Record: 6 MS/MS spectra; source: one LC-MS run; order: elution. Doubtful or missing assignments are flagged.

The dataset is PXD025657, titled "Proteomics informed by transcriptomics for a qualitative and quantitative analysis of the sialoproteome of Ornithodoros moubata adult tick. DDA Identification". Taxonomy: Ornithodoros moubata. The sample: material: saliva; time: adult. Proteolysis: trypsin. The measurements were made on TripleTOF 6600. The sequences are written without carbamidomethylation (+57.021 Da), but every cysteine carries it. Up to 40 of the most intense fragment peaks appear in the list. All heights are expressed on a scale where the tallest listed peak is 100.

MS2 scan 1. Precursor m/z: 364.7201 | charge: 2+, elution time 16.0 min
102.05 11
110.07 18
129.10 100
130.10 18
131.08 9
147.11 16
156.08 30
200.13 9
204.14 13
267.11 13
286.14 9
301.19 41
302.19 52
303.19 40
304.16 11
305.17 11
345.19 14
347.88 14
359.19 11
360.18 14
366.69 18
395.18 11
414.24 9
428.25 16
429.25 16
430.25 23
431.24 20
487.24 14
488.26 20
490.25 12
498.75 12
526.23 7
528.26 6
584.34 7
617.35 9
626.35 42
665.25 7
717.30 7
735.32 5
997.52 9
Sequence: no reliable match

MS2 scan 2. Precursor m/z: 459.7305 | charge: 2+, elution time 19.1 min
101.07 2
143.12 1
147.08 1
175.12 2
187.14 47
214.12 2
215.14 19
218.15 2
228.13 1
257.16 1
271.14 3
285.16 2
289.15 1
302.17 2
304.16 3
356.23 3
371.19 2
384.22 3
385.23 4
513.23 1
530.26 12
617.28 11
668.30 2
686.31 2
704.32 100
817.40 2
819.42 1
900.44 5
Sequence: TLEVDGER [possible, 55%] / another sequence or form [possible, 45%]
Peak assignments:
mz,ion
704.32,y6
187.14,a2
215.14,b2
304.16,y2
686.31,y6-H2O
175.12,y1
817.40,y7

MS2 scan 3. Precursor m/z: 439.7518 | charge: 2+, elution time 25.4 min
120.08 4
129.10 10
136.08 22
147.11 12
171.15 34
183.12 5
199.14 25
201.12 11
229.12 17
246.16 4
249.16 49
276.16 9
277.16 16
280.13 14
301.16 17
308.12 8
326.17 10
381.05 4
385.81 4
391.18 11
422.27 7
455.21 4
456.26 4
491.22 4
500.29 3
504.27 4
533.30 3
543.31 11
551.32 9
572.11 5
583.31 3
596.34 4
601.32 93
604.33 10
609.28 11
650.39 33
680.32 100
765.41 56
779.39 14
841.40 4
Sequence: unidentified

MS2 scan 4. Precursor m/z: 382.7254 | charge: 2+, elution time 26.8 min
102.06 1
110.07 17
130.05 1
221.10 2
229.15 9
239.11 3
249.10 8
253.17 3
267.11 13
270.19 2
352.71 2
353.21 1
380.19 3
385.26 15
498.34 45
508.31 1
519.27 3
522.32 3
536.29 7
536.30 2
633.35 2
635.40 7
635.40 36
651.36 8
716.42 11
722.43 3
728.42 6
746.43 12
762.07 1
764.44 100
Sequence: unidentified

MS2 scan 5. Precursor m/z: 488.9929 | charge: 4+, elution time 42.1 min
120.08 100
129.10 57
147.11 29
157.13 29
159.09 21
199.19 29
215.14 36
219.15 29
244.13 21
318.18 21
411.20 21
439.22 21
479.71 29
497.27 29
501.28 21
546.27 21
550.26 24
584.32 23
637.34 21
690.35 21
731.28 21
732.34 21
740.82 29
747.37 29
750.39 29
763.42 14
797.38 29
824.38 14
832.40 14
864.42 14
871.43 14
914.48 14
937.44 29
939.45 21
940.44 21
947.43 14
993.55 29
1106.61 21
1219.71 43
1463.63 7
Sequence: none found

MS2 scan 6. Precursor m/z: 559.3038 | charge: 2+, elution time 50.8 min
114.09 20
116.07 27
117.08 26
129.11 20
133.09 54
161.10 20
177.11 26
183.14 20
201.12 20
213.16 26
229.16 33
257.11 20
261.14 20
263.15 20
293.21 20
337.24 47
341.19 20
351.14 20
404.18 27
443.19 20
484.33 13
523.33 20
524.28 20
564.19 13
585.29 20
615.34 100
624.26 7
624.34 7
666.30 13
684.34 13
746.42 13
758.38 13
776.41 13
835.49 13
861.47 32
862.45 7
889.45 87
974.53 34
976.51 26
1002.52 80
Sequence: unassigned